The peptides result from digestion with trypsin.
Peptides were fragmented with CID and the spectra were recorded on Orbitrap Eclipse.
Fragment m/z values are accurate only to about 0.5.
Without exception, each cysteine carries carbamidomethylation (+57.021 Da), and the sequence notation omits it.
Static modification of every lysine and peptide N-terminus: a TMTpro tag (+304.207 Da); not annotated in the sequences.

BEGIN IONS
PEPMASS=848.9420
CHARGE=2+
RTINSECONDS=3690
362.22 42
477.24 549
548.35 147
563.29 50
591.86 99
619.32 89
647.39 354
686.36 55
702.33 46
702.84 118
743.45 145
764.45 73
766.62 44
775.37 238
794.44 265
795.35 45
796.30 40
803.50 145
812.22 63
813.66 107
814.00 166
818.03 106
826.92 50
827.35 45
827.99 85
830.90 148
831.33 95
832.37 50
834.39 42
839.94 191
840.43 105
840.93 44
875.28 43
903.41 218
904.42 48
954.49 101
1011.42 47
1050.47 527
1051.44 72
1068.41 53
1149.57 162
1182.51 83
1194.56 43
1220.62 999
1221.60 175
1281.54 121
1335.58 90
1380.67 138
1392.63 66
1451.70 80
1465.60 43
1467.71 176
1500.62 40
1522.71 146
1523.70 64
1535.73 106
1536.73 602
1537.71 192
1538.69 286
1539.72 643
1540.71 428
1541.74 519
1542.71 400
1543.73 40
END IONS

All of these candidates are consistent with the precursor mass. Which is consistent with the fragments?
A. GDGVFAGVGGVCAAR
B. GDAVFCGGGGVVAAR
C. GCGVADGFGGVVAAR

Candidate B. Looking at matched b and y ions, we get 7 for A, 20 for B and 8 for C.

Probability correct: 99%
Matched peaks: b(1) 362.22, b(2) 477.24, b(3) 548.35, a(4) 619.32, b(4) 647.39, y(8) 686.36, y(9) 743.45, b(5) 794.44, b(5) iso1 795.35, parent-H2O++ 839.94, y(10) 903.41, y(10) iso1 904.42, b(6) 954.49, b(7) 1011.42, y(11) 1050.47, y(11) iso1 1051.44, b(8) 1068.41, y(12) 1149.57, b(10) 1182.51, y(13) 1220.62, y(13) iso1 1221.60, b(11) 1281.54, y(14) 1335.58, b(12) 1380.67, b(13) 1451.70, b(14) 1522.71, b(14) iso1 1523.70